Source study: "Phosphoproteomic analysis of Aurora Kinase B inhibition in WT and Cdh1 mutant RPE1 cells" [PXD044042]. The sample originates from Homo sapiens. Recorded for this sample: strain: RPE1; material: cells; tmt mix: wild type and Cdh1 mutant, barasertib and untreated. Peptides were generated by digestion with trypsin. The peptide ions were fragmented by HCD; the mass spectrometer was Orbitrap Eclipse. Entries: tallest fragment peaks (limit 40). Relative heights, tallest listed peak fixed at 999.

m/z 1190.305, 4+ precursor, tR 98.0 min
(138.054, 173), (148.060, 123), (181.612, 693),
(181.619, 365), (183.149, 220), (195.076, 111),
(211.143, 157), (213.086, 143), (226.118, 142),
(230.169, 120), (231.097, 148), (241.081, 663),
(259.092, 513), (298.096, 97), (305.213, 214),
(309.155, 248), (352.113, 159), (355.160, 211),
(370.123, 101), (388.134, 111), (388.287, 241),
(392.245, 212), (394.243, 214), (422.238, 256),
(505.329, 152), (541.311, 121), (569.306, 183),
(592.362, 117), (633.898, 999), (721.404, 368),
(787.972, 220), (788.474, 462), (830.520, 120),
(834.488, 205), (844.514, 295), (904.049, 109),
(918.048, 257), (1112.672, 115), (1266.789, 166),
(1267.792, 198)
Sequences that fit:
1. [TMTpro]-SISEIK[TMTpro]PPNLFPLAPQEITHC[Carbamidomethyl]HDEDDDEEEEEEEE - 90%
Theoretical neutral mass: 4757.1947 Da; Matched intensity: 52%; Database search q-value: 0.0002; Source protein: Cytosolic purine 5'-nucleotidase (NT5C2, P49902); Organism: Homo sapiens; Precursor neutral mass: 4757.191 Da; Order taken from the database: P7-N9, P12-E34
Interpreted peaks: 633.898 -> b6^2 | 259.092 -> y2-18 | 721.404 -> b4 | 844.514 -> b10^2 | 918.048 -> b11^2 | 422.238 -> internal PPNL | 309.155 -> internal PPN | 787.972 -> b9^2 | 305.213 -> whole tag | 392.245 -> b1 | 355.160 -> internal PQE | 834.488 -> b5 | 1267.792 -> b6 M+1 | 569.306 -> internal PPNLF | 1266.789 -> b6 | 505.329 -> b2 | 148.060 -> y1 | 592.362 -> b3 | 388.134 -> y3-18